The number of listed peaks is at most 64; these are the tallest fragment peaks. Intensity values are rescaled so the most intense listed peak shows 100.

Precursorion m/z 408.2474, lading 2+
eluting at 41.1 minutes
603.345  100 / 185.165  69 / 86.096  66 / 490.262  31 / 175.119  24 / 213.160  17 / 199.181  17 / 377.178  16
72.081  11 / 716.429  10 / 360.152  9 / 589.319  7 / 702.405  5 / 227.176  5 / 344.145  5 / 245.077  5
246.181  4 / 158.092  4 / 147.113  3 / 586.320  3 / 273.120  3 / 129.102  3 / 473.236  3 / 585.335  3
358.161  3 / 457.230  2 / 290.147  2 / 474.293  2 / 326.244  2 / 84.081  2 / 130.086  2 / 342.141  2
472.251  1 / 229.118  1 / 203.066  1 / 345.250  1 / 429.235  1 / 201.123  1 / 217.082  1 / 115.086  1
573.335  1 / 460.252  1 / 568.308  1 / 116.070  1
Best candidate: LLDEVVK [85%]
Mods: none; Chemical formula: C37H66N8O12; Share of listed intensity explained: 30%; Neutral mass: 814.480 Da
Interpreted peaks: 72.08 (imm(V)); 84.08 (imm(K-NH3)); 86.10 (imm(L/I)); 129.10 (y(1)-H2O); 130.09 (y(1)-NH3); 147.11 (y(1)); 199.18 (a(2)); 227.18 (b(2)); 246.18 (y(2)); 344.15 (internal DEV); 345.25 (y(3)); 358.16 (internal LDE); 457.23 (internal LDEV); 474.29 (y(4)); 589.32 (y(5)); 702.41 (y(6))

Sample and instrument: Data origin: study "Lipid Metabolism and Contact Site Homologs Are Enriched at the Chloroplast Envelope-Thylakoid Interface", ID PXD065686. The sample was sourced from Lathyrus oleraceus. The digestion used trypsin. Note that the instrument was Orbitrap Eclipse.